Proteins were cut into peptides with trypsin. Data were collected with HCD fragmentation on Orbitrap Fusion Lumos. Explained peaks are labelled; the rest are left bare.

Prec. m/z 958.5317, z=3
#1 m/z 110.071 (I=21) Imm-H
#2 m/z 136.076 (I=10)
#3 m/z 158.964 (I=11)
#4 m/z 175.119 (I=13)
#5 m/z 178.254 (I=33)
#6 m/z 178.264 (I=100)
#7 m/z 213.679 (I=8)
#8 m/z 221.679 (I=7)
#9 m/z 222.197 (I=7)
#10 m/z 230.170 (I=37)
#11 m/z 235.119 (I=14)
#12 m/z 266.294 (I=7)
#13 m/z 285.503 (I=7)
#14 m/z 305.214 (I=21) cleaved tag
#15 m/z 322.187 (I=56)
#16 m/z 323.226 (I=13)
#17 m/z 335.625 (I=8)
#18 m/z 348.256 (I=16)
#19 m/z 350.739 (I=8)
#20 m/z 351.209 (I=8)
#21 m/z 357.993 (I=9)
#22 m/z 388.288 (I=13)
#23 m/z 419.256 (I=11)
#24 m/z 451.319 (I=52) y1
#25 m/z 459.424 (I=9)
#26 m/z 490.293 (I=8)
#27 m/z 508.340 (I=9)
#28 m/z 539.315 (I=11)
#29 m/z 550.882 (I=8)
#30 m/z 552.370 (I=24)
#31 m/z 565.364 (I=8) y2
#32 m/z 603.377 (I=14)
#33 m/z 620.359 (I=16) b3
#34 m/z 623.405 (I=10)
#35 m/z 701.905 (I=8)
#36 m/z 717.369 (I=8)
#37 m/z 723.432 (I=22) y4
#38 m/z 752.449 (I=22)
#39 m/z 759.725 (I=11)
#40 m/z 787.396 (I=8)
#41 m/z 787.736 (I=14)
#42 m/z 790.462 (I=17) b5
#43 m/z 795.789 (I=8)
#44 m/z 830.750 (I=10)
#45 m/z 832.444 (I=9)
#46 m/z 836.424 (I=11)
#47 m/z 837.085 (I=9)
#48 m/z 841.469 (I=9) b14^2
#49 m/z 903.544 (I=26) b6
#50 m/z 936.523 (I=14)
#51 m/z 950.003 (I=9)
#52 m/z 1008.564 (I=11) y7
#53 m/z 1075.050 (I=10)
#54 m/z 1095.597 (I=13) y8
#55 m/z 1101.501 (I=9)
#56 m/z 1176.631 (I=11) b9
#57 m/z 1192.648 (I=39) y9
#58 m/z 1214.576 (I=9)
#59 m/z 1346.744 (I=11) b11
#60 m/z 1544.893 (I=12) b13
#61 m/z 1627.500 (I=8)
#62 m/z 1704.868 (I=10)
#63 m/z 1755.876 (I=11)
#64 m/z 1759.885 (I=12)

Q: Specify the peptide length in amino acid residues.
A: It contains 23 residues.

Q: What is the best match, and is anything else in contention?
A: {"(+304.21)-TVDLGLTGDLGVVHPSLGDSANK(+304.21)": 0.99}

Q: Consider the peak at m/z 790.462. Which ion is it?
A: m/z 790.462 represents b5, namely the first 5 residues (TVDLG), charge 1+.

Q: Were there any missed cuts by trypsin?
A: None were missed.

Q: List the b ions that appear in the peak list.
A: b3, b5, b6, b9, b11, b13 and b14.